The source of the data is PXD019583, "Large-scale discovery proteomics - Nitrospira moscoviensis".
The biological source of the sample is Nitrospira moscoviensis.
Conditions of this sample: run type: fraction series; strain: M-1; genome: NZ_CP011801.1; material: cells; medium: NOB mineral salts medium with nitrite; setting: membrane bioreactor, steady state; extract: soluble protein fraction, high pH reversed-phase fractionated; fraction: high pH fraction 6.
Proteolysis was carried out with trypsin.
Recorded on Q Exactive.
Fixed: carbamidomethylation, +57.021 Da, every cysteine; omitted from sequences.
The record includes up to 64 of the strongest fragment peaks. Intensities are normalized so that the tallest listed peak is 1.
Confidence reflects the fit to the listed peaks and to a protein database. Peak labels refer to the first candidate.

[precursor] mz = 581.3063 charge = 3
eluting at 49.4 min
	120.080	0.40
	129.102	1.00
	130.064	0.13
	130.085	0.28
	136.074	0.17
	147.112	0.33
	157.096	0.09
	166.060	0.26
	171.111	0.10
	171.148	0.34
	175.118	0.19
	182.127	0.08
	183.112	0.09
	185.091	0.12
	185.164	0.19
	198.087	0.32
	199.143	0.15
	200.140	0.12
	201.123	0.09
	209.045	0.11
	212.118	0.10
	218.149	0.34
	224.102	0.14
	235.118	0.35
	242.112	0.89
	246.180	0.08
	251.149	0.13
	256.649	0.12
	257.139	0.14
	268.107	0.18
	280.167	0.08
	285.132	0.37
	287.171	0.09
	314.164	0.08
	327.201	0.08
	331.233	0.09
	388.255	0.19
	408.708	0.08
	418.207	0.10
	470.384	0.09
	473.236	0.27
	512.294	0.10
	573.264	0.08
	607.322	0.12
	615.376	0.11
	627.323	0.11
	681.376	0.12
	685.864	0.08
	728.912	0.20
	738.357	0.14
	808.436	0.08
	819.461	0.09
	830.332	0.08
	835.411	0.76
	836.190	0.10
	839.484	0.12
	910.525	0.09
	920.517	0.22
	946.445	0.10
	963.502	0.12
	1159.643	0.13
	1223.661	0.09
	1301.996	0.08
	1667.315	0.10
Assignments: 175.118 (y1); 512.294 (y4); 256.649 (y4²⁺); 627.323 (y5); 314.164 (y5²⁺); 839.484 (y7); 910.525 (y8); 1223.661 (y11); 285.132 (b2); 257.139 (a2); 120.080 (imm. F)
Assignment: FHPHLEAALVDHISR [0.99]
Modified residues: none
Formula: C79H120N24O21
Error: -5.1 ppm
Explained intensity: 15%
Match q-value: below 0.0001
Order taken from the database: F1-H2, P3-H4, L5-A7, L9-V10, H12-S14